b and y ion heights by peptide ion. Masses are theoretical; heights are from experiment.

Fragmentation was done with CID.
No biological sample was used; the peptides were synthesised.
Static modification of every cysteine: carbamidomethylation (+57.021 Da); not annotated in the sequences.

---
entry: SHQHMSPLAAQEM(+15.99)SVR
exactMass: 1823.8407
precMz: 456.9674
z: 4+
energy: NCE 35
mass: [1060.499, 989.462, 918.425, 907.430, 869.412, 836.393, 825.872, 805.341, 800.882, 776.338, 765.356, 732.822, 708.288, 668.323, 659.304, 637.297, 621.256, 602.803, 594.783, 579.943, 559.287, 534.257, 530.753, 517.894, 508.255, 495.235, 491.571, 490.216, 488.883, 459.716, 439.872, 418.700, 403.174, 396.857, 383.182, 361.219, 354.648, 353.157, 330.492, 319.152, 311.132, 274.187, 269.118, 254.631, 245.611, 225.098, 181.113, 175.119, 164.077]
ab: [0.01, 0.01, 0.01, 0.01, 0.01, 0.01, 0.01, 0.01, 0.01, 0.01, 0.03, 0.01, 0.02, 0.01, 0.10, 0.45, 0.02, 0.01, 0.50, 0.01, 0.04, 0.01, 1.00, 0.04, 0.34, 0.70, 0.01, 0.05, 0.32, 0.02, 0.35, 0.04, 0.02, 0.22, 0.10, 0.26, 0.32, 0.01, 0.03, 0.12, 0.02, 0.03, 0.01, 0.05, 0.01, 0.01, 0.01, 0.06, 0.01]
assignment: ["b(10)", "b(9)", "b(8)", "y(8)", "y(15)^2", "y(7)", "b(15)^2", "b(7)", "y(14)^2", "b(14)^2", "y(6)", "b(13)^2", "b(6)", "y(12)^2", "b(12)^2", "y(5)", "b(5)", "y(11)^2", "b(11)^2", "y(15)^3", "y(10)^2", "y(14)^3", "b(10)^2", "b(14)^3", "y(4)", "b(9)^2", "y(13)^3", "b(4)", "b(13)^3", "b(8)^2", "b(12)^3", "y(7)^2", "b(7)^2", "b(11)^3", "y(6)^2", "y(3)", "b(6)^2", "b(3)", "b(9)^3", "y(5)^2", "b(5)^2", "y(2)", "b(7)^3", "y(4)^2", "b(4)^2", "b(2)", "y(3)^2", "y(1)", "b(4)^3"]

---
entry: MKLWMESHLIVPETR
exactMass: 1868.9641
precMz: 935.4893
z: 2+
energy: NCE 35
mass: [1695.860, 1610.836, 1594.812, 1497.752, 1465.769, 1368.717, 1311.673, 1269.648, 1180.632, 1156.564, 1051.589, 1043.480, 964.557, 906.421, 869.969, 827.499, 819.389, 805.922, 797.910, 749.380, 733.388, 714.414, 690.347, 684.862, 656.340, 635.328, 601.330, 590.820, 559.306, 526.298, 522.244, 502.262, 482.782, 453.714, 414.253, 405.209, 373.227, 276.167, 260.143]
ab: [0.02, 0.03, 0.13, 0.11, 0.01, 0.99, 0.26, 0.48, 0.27, 0.29, 0.32, 0.15, 0.23, 0.07, 0.04, 0.29, 0.10, 0.30, 0.02, 0.16, 0.01, 0.39, 0.07, 0.01, 0.03, 0.01, 0.57, 0.01, 0.06, 0.01, 0.01, 1.00, 0.01, 0.01, 0.01, 0.01, 0.03, 0.14, 0.01]
assignment: ["b(14)", "y(13)", "b(13)", "y(12)", "b(12)", "b(11)", "y(11)", "b(10)", "y(10)", "b(9)", "y(9)", "b(8)", "y(8)", "b(7)", "y(14)^2", "y(7)", "b(6)", "y(13)^2", "b(13)^2", "y(12)^2", "b(12)^2", "y(6)", "b(5)", "b(11)^2", "y(11)^2", "b(10)^2", "y(5)", "y(10)^2", "b(4)", "y(9)^2", "b(8)^2", "y(4)", "y(8)^2", "b(7)^2", "y(7)^2", "y(3)", "b(3)", "y(2)", "b(2)"]

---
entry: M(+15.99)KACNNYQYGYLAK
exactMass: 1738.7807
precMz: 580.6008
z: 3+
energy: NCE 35
mass: [1393.620, 1119.547, 1026.413, 1005.504, 898.355, 842.441, 797.345, 761.826, 735.291, 714.382, 705.284, 697.314, 623.753, 621.248, 617.299, 595.242, 560.277, 551.319, 513.710, 507.205, 503.256, 494.297, 449.681, 421.724, 368.149, 357.695, 347.175, 331.234, 311.128, 276.163, 276.138, 254.106, 247.652, 218.150]
ab: [0.01, 0.01, 0.02, 0.13, 0.09, 0.81, 0.09, 0.14, 0.16, 1.00, 0.02, 0.05, 0.05, 0.03, 0.05, 0.13, 0.05, 0.48, 0.56, 0.05, 0.15, 0.09, 0.61, 0.13, 0.15, 0.08, 0.02, 0.06, 0.02, 0.03, 0.03, 0.01, 0.01, 0.04]
assignment: ["y(11)", "y(9)", "b(8)", "y(8)", "b(7)", "y(7)", "b(13)^2", "b(12)^2", "b(6)", "y(6)", "b(11)^2", "y(11)^2", "b(10)^2", "b(5)", "y(10)^2", "b(9)^2", "y(9)^2", "y(5)", "b(8)^2", "b(4)", "y(8)^2", "y(4)", "b(7)^2", "y(7)^2", "b(6)^2", "y(6)^2", "b(3)", "y(3)", "b(5)^2", "y(5)^2", "b(2)", "b(4)^2", "y(4)^2", "y(2)"]

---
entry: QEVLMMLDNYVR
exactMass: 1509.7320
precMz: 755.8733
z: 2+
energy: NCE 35
mass: [1382.681, 1336.628, 1253.638, 1237.559, 1154.570, 1074.496, 1041.486, 960.453, 910.445, 845.426, 779.405, 732.342, 666.321, 627.323, 601.301, 577.788, 551.294, 521.246, 470.261, 437.251, 390.206, 357.177, 274.187, 258.108]
ab: [0.01, 0.07, 0.18, 0.04, 0.36, 0.03, 0.66, 0.07, 1.00, 0.13, 0.77, 0.12, 0.59, 0.04, 0.09, 0.08, 0.23, 0.02, 0.07, 0.09, 0.01, 0.15, 0.06, 0.06]
assignment: ["y(11)", "b(11)", "y(10)", "b(10)", "y(9)", "b(9)", "y(8)", "b(8)", "y(7)", "b(7)", "y(6)", "b(6)", "y(5)", "y(10)^2", "b(5)", "y(9)^2", "y(4)", "y(8)^2", "b(4)", "y(3)", "y(6)^2", "b(3)", "y(2)", "b(2)"]

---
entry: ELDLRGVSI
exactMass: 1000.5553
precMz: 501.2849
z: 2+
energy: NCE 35
mass: [872.520, 870.468, 783.436, 759.436, 684.367, 644.409, 627.346, 531.325, 471.245, 435.738, 392.222, 380.222, 375.224, 358.161, 322.708, 318.202, 314.177, 266.166, 243.134, 219.134]
ab: [0.01, 0.07, 0.36, 0.22, 0.01, 0.08, 0.04, 0.15, 0.02, 0.13, 0.01, 0.05, 0.06, 0.02, 0.01, 0.01, 0.01, 0.01, 0.05, 1.00]
assignment: ["y(8)", "b(8)", "b(7)", "y(7)", "b(6)", "y(6)", "b(5)", "y(5)", "b(4)", "b(8)^2", "b(7)^2", "y(7)^2", "y(4)", "b(3)", "y(6)^2", "y(3)", "b(5)^2", "y(5)^2", "b(2)", "y(2)"]

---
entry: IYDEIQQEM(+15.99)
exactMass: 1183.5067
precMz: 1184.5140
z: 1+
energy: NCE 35
mass: [1071.430, 1019.468, 908.367, 890.425, 793.340, 762.367, 664.297, 634.308, 551.213, 521.224, 423.154, 392.182]
ab: [0.01, 1.00, 0.14, 0.55, 0.05, 0.29, 0.12, 0.15, 0.27, 0.14, 0.07, 0.03]
assignment: ["y(8)", "b(8)", "y(7)", "b(7)", "y(6)", "b(6)", "y(5)", "b(5)", "y(4)", "b(4)", "y(3)", "b(3)"]

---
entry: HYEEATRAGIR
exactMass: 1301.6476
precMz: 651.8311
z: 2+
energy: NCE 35
mass: [1165.596, 1128.543, 1015.459, 1002.533, 958.438, 887.401, 873.490, 744.448, 731.299, 673.410, 630.252, 583.302, 572.363, 564.775, 559.215, 501.770, 479.723, 444.204, 437.249, 430.172, 416.262, 366.153, 345.224, 337.209, 315.630, 301.130, 288.203]
ab: [0.05, 0.67, 0.11, 0.19, 0.07, 0.17, 0.32, 0.37, 0.08, 0.05, 0.93, 0.40, 0.09, 0.18, 0.24, 0.13, 0.04, 0.02, 0.24, 0.14, 0.27, 0.02, 0.06, 0.03, 0.02, 1.00, 0.07]
assignment: ["y(10)", "b(10)", "b(9)", "y(9)", "b(8)", "b(7)", "y(8)", "y(7)", "b(6)", "y(6)", "b(5)", "y(10)^2", "y(5)", "b(10)^2", "b(4)", "y(9)^2", "b(8)^2", "b(7)^2", "y(8)^2", "b(3)", "y(4)", "b(6)^2", "y(3)", "y(6)^2", "b(5)^2", "b(2)", "y(2)"]

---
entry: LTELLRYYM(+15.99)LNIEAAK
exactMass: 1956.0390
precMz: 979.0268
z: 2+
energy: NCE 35
mass: [1810.941, 1742.915, 1739.904, 1668.867, 1613.872, 1539.824, 1500.788, 1426.740, 1387.704, 1312.697, 1231.603, 1199.613, 1068.539, 1052.578, 922.485, 905.476, 889.514, 871.961, 870.455, 834.937, 807.440, 770.416, 758.441, 726.451, 713.874, 694.356, 656.852, 645.357, 616.305, 600.310, 570.350, 531.314, 457.266, 453.242, 418.230, 344.182, 289.187]
ab: [0.20, 0.01, 0.21, 0.35, 0.02, 0.36, 0.01, 0.25, 0.05, 0.33, 0.10, 0.33, 0.11, 0.36, 0.17, 0.28, 0.22, 0.12, 0.16, 1.00, 0.33, 0.53, 0.14, 0.26, 0.36, 0.05, 0.04, 0.22, 0.05, 0.07, 0.05, 0.10, 0.06, 0.03, 0.22, 0.04, 0.08]
assignment: ["b(15)", "y(14)", "b(14)", "b(13)", "y(13)", "b(12)", "y(12)", "b(11)", "y(11)", "b(10)", "y(10)", "b(9)", "y(9)", "b(8)", "y(15)^2", "y(8)", "b(7)", "y(14)^2", "b(14)^2", "b(13)^2", "y(13)^2", "b(12)^2", "y(7)", "b(6)", "b(11)^2", "y(11)^2", "b(10)^2", "y(6)", "y(10)^2", "b(9)^2", "b(5)", "y(5)", "b(4)", "y(8)^2", "y(4)", "b(3)", "y(3)"]

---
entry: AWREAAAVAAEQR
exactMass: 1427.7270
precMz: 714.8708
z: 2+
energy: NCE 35
mass: [1254.623, 1171.618, 1126.564, 1015.517, 997.521, 926.484, 886.474, 855.447, 815.437, 756.379, 744.400, 685.342, 679.352, 673.363, 614.305, 586.313, 574.294, 563.786, 543.267, 508.262, 503.257, 499.264, 463.746, 432.220, 428.227, 414.225, 408.222, 343.174, 337.185, 303.178, 258.124]
ab: [0.17, 0.01, 1.00, 0.43, 0.29, 0.20, 0.37, 0.25, 0.22, 0.12, 0.23, 0.10, 0.07, 0.16, 0.05, 0.14, 0.20, 0.01, 0.07, 0.01, 0.07, 0.01, 0.02, 0.05, 0.02, 0.15, 0.01, 0.01, 0.01, 0.49, 0.05]
assignment: ["b(12)", "y(11)", "b(11)", "y(10)", "b(10)", "b(9)", "y(9)", "b(8)", "y(8)", "b(7)", "y(7)", "b(6)", "y(12)^2", "y(6)", "b(5)", "y(11)^2", "y(5)", "b(11)^2", "b(4)", "y(10)^2", "y(4)", "b(10)^2", "b(9)^2", "y(3)", "b(8)^2", "b(3)", "y(8)^2", "b(6)^2", "y(6)^2", "y(2)", "b(2)"]